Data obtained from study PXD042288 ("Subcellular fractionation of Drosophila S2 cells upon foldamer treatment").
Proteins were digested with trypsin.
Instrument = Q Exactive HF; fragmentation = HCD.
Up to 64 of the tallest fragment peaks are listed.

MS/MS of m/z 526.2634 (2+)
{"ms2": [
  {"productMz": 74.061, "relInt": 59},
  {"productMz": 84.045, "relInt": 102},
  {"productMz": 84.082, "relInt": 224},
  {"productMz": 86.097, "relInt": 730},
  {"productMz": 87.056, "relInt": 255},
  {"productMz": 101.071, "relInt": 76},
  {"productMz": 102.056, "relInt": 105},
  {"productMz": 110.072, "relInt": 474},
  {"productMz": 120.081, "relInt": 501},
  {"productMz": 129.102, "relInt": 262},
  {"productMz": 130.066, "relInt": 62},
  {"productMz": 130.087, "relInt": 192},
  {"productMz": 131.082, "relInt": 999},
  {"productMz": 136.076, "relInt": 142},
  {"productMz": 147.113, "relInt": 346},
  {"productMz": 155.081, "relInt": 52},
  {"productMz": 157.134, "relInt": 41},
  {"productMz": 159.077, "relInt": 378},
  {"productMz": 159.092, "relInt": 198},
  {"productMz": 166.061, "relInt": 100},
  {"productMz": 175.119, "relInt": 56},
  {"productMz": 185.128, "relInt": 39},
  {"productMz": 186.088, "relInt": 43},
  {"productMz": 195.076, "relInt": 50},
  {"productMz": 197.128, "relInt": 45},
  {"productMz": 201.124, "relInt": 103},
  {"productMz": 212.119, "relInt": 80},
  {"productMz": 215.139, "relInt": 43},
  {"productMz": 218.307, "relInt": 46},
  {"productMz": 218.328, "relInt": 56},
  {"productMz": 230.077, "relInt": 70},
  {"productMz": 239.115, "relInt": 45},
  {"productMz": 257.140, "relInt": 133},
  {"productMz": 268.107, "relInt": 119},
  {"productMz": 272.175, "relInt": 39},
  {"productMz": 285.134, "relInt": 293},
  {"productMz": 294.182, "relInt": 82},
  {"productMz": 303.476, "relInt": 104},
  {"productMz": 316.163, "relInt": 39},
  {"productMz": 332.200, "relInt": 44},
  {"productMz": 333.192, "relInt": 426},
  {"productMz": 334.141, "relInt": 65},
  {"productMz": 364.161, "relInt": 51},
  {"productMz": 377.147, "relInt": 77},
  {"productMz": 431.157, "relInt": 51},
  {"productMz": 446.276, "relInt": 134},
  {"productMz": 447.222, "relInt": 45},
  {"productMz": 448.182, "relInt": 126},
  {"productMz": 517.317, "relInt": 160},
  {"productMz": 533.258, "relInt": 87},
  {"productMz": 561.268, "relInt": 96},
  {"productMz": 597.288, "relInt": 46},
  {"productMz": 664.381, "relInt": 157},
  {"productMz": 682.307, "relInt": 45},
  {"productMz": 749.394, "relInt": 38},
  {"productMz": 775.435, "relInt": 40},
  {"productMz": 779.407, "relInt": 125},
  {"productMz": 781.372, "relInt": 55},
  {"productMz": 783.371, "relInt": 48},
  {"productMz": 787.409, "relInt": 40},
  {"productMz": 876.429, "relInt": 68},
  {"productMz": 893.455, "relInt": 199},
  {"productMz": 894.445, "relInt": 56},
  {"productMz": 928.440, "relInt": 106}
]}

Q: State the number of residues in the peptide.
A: 9 residues in total.

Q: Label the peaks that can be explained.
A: 147.113 [y1 +K]; 333.192 [y2 +W]; 446.276 [y3 +L]; 517.317 [y4 +A]; 664.381 [y5 +F]; 779.407 [y6 +D]; 893.455 [y7 +N]; 447.222 [y7(2+)]; 159.077 [b2 +SA]; 129.102 [y1-H2O]; 130.087 [y1-NH3]; 316.163 [y2-NH3]; 876.429 [y7-NH3]; 131.082 [a2]; 157.134 [internal-AL-CO]; 185.128 [internal-AL]; 186.088 [internal-AN]; 230.077 [internal-ND]; 332.200 [internal-FAL]; 334.141 [internal-DFA]; 377.147 [internal-NDF]; 448.182 [internal-ANDF]; 84.082 [K-NH3 immonium]; 86.097 [L/I immonium]; 87.056 [N immonium]; 120.081 [F immonium]; 159.092 [W immonium]

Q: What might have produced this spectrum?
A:
#1 SANDFALWK | 0.99

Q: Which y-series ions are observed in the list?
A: y1, y2, y3, y4, y5, y6 and y7.

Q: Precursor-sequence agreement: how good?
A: m/z (calc) = 526.2640; error = -1.1 ppm.